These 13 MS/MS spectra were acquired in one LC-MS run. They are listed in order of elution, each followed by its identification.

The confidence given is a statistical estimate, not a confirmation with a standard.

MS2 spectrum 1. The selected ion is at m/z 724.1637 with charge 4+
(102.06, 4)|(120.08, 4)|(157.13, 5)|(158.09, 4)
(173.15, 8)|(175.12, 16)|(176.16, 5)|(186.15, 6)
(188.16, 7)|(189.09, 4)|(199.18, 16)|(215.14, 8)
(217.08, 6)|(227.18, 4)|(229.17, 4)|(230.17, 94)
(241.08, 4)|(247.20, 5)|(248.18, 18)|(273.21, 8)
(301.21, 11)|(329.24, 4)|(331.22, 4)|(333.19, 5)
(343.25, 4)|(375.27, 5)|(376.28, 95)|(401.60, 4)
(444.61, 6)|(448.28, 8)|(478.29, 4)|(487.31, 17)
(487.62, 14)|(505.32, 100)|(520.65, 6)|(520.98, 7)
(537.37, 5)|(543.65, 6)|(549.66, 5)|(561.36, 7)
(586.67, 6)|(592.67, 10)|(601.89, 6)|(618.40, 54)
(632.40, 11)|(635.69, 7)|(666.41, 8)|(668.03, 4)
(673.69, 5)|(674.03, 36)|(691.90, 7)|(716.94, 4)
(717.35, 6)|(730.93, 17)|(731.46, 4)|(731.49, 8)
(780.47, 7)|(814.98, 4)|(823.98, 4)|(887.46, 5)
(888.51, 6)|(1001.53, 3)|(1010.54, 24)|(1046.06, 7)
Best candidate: [TMT6plex]-K[TMT6plex]K[TMT6plex]EEEEVSEEDAALIEK[TMT6plex] at M+1
Match confidence: 99%
Monoisotopic mass: 2891.6151 Da; Intensity explained: 74%; Neutral mass: 2892.626 Da (M+1 peak)
Peak annotations:
505.32 → y2
376.28 → y1
230.17 → cleaved tag
618.40 → y3
674.03 → b11(3+)
1010.54 → b11(2+)
730.93 → b6(2+)
487.31 → y2-18
199.18 → int(LI-28)
487.62 → b6(3+)
592.67 → b9(3+)
666.41 → b5(2+)
731.49 → y4
780.47 → b7(2+)
1046.06 → b12(2+)
520.98 → b7(3+) iso1
635.69 → b10(3+)
520.65 → b7(3+)
217.08 → int(SE)
444.61 → b5(3+)
888.51 → b9(2+)
601.89 → b4(2+)
537.37 → b3(2+)
549.66 → b8(3+)
814.98 → b8-18(2+)
823.98 → b8(2+)
227.18 → int(LI)
401.60 → b4(3+)
189.09 → int(SE-28)
102.06 → imm E
1001.53 → b11-18(2+)

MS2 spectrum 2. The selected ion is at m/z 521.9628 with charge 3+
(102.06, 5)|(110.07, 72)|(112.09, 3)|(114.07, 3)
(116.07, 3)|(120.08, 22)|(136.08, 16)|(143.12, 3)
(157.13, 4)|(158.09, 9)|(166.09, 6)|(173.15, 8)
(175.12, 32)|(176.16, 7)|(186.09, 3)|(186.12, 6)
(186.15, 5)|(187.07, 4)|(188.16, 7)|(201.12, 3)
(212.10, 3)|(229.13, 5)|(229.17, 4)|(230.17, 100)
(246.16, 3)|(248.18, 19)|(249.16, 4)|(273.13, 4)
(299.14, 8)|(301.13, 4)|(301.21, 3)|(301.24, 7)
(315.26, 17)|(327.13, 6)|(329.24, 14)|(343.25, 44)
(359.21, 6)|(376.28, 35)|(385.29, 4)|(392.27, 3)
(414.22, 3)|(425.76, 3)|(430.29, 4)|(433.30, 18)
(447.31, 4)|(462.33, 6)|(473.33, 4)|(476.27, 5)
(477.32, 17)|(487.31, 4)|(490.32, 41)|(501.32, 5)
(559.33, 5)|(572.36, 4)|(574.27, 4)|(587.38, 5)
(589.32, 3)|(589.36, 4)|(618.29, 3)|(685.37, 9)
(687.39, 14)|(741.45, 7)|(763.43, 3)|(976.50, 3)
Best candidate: [TMT6plex]-IFPPGHYYLAR at M+1
Match confidence: 99%
Monoisotopic mass: 1561.8608 Da; Intensity explained: 60%; Neutral mass: 1562.867 Da (M+1 peak)
Peak annotations:
230.17 → cleaved tag
110.07 → imm H
343.25 → b1
490.32 → b2
175.12 → y1
120.08 → imm F
315.26 → a1
136.08 → imm Y
158.09 → y1-17
685.37 → y5
299.14 → int(YY-28)
741.45 → b5
327.13 → int(YY)
462.33 → a2
229.13 → y2-17
587.38 → b3
273.13 → int(HY-28)
301.13 → int(HY)
246.16 → y2
976.50 → y8
112.09 → imm R-17

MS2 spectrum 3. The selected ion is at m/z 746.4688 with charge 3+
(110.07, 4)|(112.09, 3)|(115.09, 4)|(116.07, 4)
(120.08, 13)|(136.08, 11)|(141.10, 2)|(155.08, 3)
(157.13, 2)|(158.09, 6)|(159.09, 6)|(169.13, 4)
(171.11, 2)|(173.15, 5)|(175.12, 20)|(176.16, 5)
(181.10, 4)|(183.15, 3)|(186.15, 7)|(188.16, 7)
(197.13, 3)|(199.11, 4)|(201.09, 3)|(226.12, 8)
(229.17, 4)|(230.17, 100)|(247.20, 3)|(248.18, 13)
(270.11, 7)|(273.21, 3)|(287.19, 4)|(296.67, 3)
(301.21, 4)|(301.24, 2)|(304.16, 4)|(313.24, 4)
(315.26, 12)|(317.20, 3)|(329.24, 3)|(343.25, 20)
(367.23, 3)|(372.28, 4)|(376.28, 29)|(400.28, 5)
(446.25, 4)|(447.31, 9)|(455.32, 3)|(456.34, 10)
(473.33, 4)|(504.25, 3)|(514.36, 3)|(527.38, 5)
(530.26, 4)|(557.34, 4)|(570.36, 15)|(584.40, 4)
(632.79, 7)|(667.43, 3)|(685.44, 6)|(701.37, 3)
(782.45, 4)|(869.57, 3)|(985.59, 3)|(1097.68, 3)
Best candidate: [TMT6plex]-LLAGTIALDK[TMT6plex]PQPTIAR at M+1
Match confidence: 99%
Monoisotopic mass: 2235.3720 Da; Intensity explained: 47%; Neutral mass: 2236.385 Da (M+1 peak)
Peak annotations:
230.17 → cleaved tag
343.25 → b1
175.12 → y1
570.36 → y8(2+)
315.26 → a1
456.34 → b2
158.09 → y1-17
685.44 → b5
527.38 → b3
557.34 → y5
782.45 → y7
584.40 → b4
869.57 → b7
1097.68 → b9
667.43 → b5-18
112.09 → imm R-17

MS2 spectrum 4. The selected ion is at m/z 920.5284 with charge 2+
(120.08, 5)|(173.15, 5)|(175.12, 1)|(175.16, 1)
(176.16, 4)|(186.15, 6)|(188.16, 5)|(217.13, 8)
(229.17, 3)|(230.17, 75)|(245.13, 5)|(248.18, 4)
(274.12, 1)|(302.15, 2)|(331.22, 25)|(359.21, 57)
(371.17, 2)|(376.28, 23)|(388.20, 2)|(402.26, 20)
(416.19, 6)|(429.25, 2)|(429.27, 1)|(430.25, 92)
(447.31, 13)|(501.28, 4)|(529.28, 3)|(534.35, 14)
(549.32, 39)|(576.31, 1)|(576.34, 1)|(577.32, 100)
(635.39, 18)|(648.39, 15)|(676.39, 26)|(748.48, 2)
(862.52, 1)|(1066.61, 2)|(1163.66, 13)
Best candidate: [TMT6plex]-EAFVPFGNITSAK[TMT6plex] at M+1
Match confidence: 99%
Monoisotopic mass: 1838.0344 Da; Intensity explained: 93%; Neutral mass: 1839.042 Da (M+1 peak)
Peak annotations:
577.32 → b3
430.25 → b2
230.17 → cleaved tag
359.21 → b1
549.32 → a3
676.39 → b4
331.22 → a1
376.28 → y1
402.26 → a2
635.39 → y4
648.39 → a4
534.35 → y3
447.31 → y2
1163.66 → y9
217.13 → int(PF-28)
416.19 → int(PFGN)
120.08 → imm F
245.13 → int(PF)
529.28 → int(PFGNI)
748.48 → y5
302.15 → int(PFG)
1066.61 → y8
862.52 → y6

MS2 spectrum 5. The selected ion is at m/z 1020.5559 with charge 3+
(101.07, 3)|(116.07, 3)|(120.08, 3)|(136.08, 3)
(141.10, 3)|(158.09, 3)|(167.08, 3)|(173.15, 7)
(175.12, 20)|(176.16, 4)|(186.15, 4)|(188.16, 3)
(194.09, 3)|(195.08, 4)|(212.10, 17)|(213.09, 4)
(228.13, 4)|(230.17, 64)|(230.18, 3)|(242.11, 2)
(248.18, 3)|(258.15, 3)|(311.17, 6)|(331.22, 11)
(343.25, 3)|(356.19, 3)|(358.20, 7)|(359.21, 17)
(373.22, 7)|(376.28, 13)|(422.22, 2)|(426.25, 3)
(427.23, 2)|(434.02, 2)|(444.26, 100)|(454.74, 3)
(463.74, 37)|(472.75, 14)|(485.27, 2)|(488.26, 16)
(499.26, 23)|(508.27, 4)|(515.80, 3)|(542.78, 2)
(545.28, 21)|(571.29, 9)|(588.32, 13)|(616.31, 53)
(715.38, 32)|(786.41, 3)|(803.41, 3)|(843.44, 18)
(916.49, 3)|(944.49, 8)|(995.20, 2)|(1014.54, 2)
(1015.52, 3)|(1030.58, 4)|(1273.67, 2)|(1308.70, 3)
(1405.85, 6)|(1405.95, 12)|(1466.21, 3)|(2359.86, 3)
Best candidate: [TMT6plex]-EEGAVQTASGLVVQTLSEGK[TMT6plex]GDAPTR at M+1
Match confidence: 85%
Monoisotopic mass: 3057.6348 Da; Intensity explained: 65%; Neutral mass: 3058.646 Da (M+1 peak)
Peak annotations:
444.26 → y4
230.17 → cleaved tag
616.31 → b4
715.38 → b5
545.28 → b3
175.12 → y1
843.44 → b6
359.21 → b1
488.26 → b2
588.32 → a4
331.22 → a1
944.49 → b7
373.22 → y3
228.13 → int(VQ)
1030.58 → y8
515.80 → y8(2+)
356.19 → y3-17
101.07 → imm Q
916.49 → a7
1015.52 → b8
426.25 → y4-18
258.15 → int(SGL)
786.41 → y13-17(2+)
158.09 → y1-17
1014.54 → precursor-17(3+)
427.23 → y4-17

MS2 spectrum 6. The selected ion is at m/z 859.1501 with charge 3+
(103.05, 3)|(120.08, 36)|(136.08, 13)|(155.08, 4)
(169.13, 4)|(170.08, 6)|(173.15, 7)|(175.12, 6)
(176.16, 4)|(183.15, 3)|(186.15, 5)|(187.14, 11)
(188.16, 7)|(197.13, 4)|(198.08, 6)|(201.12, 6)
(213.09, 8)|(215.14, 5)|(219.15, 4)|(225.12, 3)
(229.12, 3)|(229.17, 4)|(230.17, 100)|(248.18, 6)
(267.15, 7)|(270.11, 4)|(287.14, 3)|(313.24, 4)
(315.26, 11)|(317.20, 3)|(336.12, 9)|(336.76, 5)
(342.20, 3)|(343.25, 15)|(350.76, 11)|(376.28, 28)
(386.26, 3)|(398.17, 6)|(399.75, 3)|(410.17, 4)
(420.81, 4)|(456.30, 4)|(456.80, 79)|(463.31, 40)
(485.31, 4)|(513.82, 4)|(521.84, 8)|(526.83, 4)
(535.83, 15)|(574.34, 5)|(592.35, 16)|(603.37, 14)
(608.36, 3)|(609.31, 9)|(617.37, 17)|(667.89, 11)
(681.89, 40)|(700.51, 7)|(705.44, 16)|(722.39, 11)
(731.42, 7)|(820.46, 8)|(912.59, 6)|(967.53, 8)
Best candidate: [TMT6plex]-IK[TMT6plex]PDGTYEVFFDLESK[TMT6plex]
Match confidence: 99%
Monoisotopic mass: 2574.4190 Da; Intensity explained: 72%; Neutral mass: 2574.428 Da
Peak annotations:
230.17 → cleaved tag
456.80 → b4(2+)
681.89 → b8(2+)
463.31 → y2
120.08 → imm F
376.28 → y1
617.37 → b7(2+)
592.35 → y3
705.44 → y4
343.25 → b1
535.83 → b6(2+)
136.08 → imm Y
315.26 → a1
350.76 → b2(2+)
213.09 → int(PD)
820.46 → y5
967.53 → y6
731.42 → b9(2+)
700.51 → b2
201.12 → int(EV-28)
912.59 → b4
574.34 → y3-18
485.31 → b5(2+)
410.17 → int(FFD)
526.83 → b6-18(2+)
270.11 → int(PDG)
229.12 → int(EV)
608.36 → b7-18(2+)

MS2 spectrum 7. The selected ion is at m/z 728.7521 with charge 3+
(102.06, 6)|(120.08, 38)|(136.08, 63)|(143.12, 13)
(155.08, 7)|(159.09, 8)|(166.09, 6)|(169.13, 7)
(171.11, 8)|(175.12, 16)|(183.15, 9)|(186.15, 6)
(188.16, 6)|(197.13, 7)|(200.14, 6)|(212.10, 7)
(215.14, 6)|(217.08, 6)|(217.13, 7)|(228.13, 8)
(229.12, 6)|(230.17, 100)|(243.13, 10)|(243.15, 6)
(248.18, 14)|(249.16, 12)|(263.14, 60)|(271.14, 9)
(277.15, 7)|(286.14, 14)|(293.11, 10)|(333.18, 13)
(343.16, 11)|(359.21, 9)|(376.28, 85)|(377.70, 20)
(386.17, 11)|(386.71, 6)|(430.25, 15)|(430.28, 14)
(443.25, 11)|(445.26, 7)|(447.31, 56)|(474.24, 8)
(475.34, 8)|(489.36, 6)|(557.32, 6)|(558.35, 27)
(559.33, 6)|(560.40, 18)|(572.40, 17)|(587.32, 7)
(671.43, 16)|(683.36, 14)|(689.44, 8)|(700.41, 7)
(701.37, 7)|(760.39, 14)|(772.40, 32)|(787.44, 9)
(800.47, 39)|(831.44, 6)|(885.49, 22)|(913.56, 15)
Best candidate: [TMT6plex]-EAPSSALYLGIYELAK[TMT6plex] at M+1
Match confidence: 99%
Monoisotopic mass: 2182.2291 Da; Intensity explained: 44%; Neutral mass: 2183.234 Da (M+1 peak)
Peak annotations:
230.17 → cleaved tag
376.28 → y1
136.08 → imm Y
447.31 → y2
772.40 → b6
885.49 → b7
560.40 → y3
671.43 → y4-18
430.25 → b2
683.36 → b5-18
343.16 → int(APSS)
359.21 → b1
689.44 → y4
701.37 → b5
102.06 → imm E

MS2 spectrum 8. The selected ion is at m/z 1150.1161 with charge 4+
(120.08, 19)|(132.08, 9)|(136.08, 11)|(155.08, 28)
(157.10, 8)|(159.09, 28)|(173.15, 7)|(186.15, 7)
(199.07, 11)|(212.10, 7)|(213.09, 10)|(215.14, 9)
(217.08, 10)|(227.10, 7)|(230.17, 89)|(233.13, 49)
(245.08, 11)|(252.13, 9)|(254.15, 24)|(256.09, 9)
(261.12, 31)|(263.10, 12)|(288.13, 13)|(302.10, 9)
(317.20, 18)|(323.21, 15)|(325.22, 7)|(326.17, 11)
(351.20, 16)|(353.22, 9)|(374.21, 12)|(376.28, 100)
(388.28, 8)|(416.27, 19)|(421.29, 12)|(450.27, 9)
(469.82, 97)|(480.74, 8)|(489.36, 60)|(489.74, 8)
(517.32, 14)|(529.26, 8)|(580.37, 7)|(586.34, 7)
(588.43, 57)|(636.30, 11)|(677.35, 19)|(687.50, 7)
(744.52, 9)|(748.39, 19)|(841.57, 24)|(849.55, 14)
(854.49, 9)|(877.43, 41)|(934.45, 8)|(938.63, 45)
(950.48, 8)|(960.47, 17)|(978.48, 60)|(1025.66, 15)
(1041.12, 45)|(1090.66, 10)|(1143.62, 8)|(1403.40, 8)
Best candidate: [TMT6plex]-SVTC[Carbamidomethyl]AETPYLFDEGSELTWVPNGDK[TMT6plex]LTTSPPGVVIK[TMT6plex] at M+2
Match confidence: 99%
Monoisotopic mass: 4594.4125 Da; Intensity explained: 89%; Neutral mass: 4596.435 Da (M+2 peak)
Peak annotations:
376.28 → y1
469.82 → y7(2+)
230.17 → cleaved tag
489.36 → y2
978.48 → b7
588.43 → y3
233.13 → int(PY-28)
938.63 → y7
1041.12 → y16(2+)
877.43 → b6
261.12 → int(PY)
159.09 → imm W
155.08 → int(PG)
254.15 → int(PGV)
841.57 → y6
748.39 → b5
120.08 → imm F
416.27 → b2
677.35 → b4
317.20 → b1
960.47 → b7-18
351.20 → int(PPGV)
1025.66 → y8
849.55 → y12(2+)
517.32 → b3
288.13 → int(TW)
374.21 → int(PYL)
421.29 → y6(2+)
263.10 → int(FD)
245.08 → int(DE)
199.07 → int(SE-18)
136.08 → imm Y
636.30 → int(PYLFD)
217.08 → int(SE)
1090.66 → y17(2+)
744.52 → y5
450.27 → int(PPGVV)
215.14 → int(LT)
854.49 → int(PNGDK[TMT6plex]L)
302.10 → int(DEG)
353.22 → int(PGVV)
252.13 → int(PPG)
950.48 → a7
157.10 → int(GV)
388.28 → a2
212.10 → int(PN)
687.50 → y4

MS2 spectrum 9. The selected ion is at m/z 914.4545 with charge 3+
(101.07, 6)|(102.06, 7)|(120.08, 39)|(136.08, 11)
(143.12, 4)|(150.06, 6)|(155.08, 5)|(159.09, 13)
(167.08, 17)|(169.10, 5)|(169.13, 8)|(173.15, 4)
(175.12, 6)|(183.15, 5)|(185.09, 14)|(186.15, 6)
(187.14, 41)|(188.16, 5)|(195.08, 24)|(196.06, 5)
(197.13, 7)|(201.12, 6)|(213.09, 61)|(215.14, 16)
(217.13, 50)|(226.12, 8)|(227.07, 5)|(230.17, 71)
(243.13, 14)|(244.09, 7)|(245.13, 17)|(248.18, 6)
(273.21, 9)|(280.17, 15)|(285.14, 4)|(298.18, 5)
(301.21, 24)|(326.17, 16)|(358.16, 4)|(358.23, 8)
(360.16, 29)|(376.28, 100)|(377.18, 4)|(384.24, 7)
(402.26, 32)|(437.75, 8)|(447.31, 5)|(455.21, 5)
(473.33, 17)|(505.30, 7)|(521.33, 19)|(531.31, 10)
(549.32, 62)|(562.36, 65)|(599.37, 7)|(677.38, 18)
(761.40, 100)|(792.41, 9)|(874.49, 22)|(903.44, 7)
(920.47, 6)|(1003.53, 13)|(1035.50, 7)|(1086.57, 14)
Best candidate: [TMT6plex]-ATFPDIETIEDPFDQDDWK[TMT6plex] at M+1
Match confidence: 99%
Monoisotopic mass: 2739.3321 Da; Intensity explained: 81%; Neutral mass: 2740.342 Da (M+1 peak)
Peak annotations:
376.28 → y1
761.40 → b5
230.17 → cleaved tag
562.36 → y2
549.32 → b3
213.09 → int(PD)
217.13 → int(FP-28)
187.14 → int(TI-28)
120.08 → imm F
402.26 → b2
360.16 → int(FPD)
301.21 → b1
874.49 → b6
521.33 → a3
677.38 → y3
245.13 → int(FP)
215.14 → int(TI)
326.17 → int(PDI)
243.13 → int(IE)
185.09 → int(PD-28)
1086.57 → b8-18
1003.53 → b7
159.09 → imm W
531.31 → b3-18
273.21 → a1
792.41 → y4
1035.50 → y6
384.24 → b2-18
102.06 → imm E
197.13 → int(TI-18)
903.44 → y5-17
244.09 → int(DQ)
920.47 → y5
101.07 → imm Q
455.21 → int(PDIE)
358.16 → int(DIE)

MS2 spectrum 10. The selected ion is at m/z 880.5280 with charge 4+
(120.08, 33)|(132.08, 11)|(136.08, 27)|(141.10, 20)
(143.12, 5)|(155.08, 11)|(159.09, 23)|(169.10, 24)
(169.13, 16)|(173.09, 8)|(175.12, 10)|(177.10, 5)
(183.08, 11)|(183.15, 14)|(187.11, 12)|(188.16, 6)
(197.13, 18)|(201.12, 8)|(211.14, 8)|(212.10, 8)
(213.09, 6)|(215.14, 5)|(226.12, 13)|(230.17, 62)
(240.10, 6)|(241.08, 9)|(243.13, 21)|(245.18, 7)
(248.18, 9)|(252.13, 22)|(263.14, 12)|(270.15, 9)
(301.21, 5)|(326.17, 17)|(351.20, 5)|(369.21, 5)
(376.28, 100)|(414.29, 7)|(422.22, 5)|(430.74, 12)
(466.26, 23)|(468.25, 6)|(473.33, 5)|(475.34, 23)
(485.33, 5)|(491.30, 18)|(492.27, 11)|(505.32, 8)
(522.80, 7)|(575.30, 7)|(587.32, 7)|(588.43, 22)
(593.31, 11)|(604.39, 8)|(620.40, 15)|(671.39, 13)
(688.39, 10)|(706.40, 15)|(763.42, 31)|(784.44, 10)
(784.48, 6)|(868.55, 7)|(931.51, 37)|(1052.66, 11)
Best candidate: [TMT6plex]-FDTIGPALEAGLPATVVVDRPVIQQILVK[TMT6plex] at M+1
Match confidence: 90%
Monoisotopic mass: 3517.0689 Da; Intensity explained: 46%; Neutral mass: 3518.083 Da (M+1 peak)
Peak annotations:
376.28 → y1
230.17 → cleaved tag
931.51 → b7
120.08 → imm F
763.42 → b5
475.34 → y2
252.13 → int(PAT-18)
588.43 → y3
706.40 → b4
226.12 → int(GPA)
593.31 → b3
492.27 → b2
1052.66 → y17(2+)
688.39 → b4-18
270.15 → int(PAT)
575.30 → b3-18
868.55 → y13(2+)
369.21 → int(TIGP)

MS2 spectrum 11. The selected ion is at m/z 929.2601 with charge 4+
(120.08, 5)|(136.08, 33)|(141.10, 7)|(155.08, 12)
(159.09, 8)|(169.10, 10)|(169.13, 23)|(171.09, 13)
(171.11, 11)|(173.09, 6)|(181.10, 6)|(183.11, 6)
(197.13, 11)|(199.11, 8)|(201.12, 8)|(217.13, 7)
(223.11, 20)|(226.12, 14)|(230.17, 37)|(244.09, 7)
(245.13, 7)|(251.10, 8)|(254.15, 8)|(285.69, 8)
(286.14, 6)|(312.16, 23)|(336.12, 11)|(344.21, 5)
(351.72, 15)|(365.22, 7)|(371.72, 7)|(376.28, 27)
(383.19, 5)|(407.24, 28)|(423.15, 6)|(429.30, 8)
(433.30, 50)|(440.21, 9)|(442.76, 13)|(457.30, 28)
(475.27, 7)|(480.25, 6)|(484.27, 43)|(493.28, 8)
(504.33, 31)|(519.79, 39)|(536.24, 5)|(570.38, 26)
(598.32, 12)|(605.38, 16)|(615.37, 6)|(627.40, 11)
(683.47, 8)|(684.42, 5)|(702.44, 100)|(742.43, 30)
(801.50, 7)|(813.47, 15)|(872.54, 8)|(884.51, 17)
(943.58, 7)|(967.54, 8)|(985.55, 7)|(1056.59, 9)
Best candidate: [TMT6plex]-GGILGDAATALSYGDLSAIPAPVDQWAAVPTAGK[TMT6plex] at M+2
Match confidence: 99%
Monoisotopic mass: 3710.9925 Da; Intensity explained: 75%; Neutral mass: 3713.011 Da (M+2 peak)
Peak annotations:
702.44 → y5
433.30 → y2
230.17 → cleaved tag
136.08 → imm Y
504.33 → y3
742.43 → b6
457.30 → b3
376.28 → y1
570.38 → b4
169.13 → int(PV-28)
312.16 → int(PVD)
223.11 → int(SY-28)
884.51 → b8
605.38 → y4
351.72 → y5(2+)
813.47 → b7
155.08 → int(AT-18)
627.40 → b5
336.12 → int(YGD)
197.13 → int(PV)
171.11 → int(GI)
169.10 → int(PA)
1056.59 → b10
440.21 → int(PVDQ)
967.54 → b9-18
201.12 → int(LS)
159.09 → imm W
199.11 → int(PT)
429.30 → a3
872.54 → y7
251.10 → int(SY)
985.55 → b9
801.50 → y6
244.09 → int(DQ)
365.22 → int(PAPV)
141.10 → int(PA-28)
943.58 → y8
423.15 → int(SYGD)
181.10 → int(PT-18)
480.25 → int(PAPVD)
286.14 → int(LGD)
183.11 → int(LS-18)
173.09 → int(AT)
684.42 → y5-18
344.21 → b2
383.19 → int(APVD)

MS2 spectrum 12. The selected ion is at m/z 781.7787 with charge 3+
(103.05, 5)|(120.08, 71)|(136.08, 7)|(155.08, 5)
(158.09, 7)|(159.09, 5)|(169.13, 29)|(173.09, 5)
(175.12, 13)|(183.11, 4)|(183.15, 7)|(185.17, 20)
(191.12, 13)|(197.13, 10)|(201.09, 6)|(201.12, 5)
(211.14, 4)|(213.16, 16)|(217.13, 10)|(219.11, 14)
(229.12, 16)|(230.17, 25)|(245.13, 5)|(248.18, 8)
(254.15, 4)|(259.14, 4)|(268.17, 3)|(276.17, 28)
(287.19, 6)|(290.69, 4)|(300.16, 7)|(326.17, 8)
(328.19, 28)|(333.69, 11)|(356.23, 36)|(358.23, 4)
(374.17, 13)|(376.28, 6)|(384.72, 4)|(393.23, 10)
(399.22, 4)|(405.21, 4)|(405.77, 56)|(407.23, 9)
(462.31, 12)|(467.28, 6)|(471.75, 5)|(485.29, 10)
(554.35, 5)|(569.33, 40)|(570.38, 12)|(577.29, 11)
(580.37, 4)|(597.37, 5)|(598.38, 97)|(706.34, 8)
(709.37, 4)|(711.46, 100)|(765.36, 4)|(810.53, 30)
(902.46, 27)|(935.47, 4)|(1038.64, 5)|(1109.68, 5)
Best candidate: [TMT6plex]-GPTLIVLDAFALPVEATETR at M+1
Match confidence: 99%
Monoisotopic mass: 2341.3096 Da; Intensity explained: 70%; Neutral mass: 2342.314 Da (M+1 peak)
Peak annotations:
711.46 → b5
598.38 → b4
120.08 → imm F
810.53 → b6
169.13 → int(PV-28)
328.19 → int(VLD)
276.17 → y2
902.46 → y8
230.17 → cleaved tag
185.17 → int(IV-28)
213.16 → int(IV)
229.12 → int(LD)
219.11 → int(AF)
175.12 → y1
191.12 → int(AF-28)
570.38 → a4
577.29 → y5
197.13 → int(PV)
485.29 → b3
706.34 → y6
326.17 → int(PVE)
300.16 → int(LDA)
158.09 → y1-17
183.15 → int(LP-28)
201.09 → int(EA)
467.28 → b3-18
287.19 → b1
201.12 → int(LD-28)
155.08 → int(AT-18)
1038.64 → b8
1109.68 → b9
173.09 → int(AT)
405.21 → y3
580.37 → b4-18
399.22 → int(VLDA)
259.14 → y2-17
211.14 → int(LP)

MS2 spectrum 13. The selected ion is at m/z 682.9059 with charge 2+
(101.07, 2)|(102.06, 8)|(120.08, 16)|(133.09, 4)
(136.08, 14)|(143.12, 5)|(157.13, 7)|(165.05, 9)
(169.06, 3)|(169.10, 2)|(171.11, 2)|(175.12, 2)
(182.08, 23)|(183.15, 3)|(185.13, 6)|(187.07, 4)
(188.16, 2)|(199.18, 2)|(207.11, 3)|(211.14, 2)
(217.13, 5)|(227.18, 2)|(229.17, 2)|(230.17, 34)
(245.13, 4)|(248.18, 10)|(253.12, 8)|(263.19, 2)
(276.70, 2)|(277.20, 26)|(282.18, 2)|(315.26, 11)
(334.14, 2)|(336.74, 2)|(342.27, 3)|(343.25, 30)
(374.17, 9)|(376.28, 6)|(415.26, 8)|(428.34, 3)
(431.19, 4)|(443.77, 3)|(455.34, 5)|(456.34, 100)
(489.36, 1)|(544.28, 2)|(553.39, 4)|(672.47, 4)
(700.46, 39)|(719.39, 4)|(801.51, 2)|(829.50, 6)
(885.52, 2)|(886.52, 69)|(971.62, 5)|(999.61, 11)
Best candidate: [TMT6plex]-ILPFEGLLAY
Match confidence: 99%
Monoisotopic mass: 1363.7954 Da; Intensity explained: 82%; Neutral mass: 1363.797 Da
Peak annotations:
456.34 → b2
886.52 → b6
700.46 → b4
230.17 → cleaved tag
343.25 → b1
182.08 → y1
120.08 → imm F
136.08 → imm Y
999.61 → b7
315.26 → a1
374.17 → int(PFE)
102.06 → imm E
253.12 → y2
157.13 → int(LA-28)
829.50 → b5
185.13 → int(LA)
143.12 → int(GL-28)
971.62 → a7
217.13 → int(PF-28)
431.19 → int(PFEG)
245.13 → int(PF)
187.07 → int(EG)
672.47 → a4
553.39 → b3
169.06 → int(EG-18)
428.34 → a2
183.15 → int(LP-28)
544.28 → int(PFEGL)
199.18 → int(LL-28)
211.14 → int(LP)
801.51 → a5
334.14 → int(FEG)
171.11 → int(GL)
227.18 → int(LL)

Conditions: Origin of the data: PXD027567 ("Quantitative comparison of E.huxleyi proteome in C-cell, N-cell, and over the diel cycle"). The biological material was derived from Emiliania huxleyi. Proteins were subjected to digestion with trypsin. The spectra come from Q Exactive HF, and fragmentation was by HCD.